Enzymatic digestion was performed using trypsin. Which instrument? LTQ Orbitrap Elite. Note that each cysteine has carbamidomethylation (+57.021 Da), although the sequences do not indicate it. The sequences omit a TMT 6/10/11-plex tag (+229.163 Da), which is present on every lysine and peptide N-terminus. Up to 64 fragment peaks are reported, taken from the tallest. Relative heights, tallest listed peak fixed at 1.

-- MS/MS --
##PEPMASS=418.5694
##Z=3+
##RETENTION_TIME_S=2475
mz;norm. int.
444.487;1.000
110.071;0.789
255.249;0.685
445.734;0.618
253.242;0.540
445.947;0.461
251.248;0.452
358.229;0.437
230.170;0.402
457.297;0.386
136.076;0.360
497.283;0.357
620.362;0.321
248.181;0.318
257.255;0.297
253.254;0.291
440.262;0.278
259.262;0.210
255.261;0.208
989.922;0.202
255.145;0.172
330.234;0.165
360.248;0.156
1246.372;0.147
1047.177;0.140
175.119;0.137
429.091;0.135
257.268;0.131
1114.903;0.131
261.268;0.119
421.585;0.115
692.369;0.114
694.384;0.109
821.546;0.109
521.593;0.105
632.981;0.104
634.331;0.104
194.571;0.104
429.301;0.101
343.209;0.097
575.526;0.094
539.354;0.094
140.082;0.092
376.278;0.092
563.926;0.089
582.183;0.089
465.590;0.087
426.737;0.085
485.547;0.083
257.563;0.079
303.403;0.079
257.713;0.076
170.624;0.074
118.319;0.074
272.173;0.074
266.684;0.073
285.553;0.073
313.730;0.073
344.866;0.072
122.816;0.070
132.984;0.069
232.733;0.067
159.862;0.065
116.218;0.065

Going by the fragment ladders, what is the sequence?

The precursor is at m/z 418.5694, its charge is 3+, and its neutral mass is 1252.686 Da.

y series, C-terminal end first, starting from the mass of water plus a proton (19.018):
y1 175.119: +156.101 = R
y2 272.173: +97.054 = P
y3 343.209: +71.036 = A
y4 440.262: +97.053 = P
y5 497.283: +57.021 = G
Final y -> MH+: 756.41 = residues not identified by this step

b series, N-terminal end first, starting from the mass of a proton (1.007):
b1 358.229: +357.222 = Q with the terminal +229.16
b2 457.297: +99.068 = V
b3 620.362: +163.065 = Y

Between the cleavages of b 620.362 and y 497.283, by the precursor mass: 137.06 = H

QVYHGPAPR, calculated mass 1252.688 Da, is the peptide that was matched.

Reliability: confident
Peak annotations: 110.071 immonium H, 136.076 immonium Y, 175.119 y1, 230.170 intact tag, 255.145 y2-NH3, 272.173 y2, 330.234 a1, 343.209 y3, 358.229 b1, 429.301 a2, 440.262 y4, 457.297 b2, 497.283 y5, 620.362 b3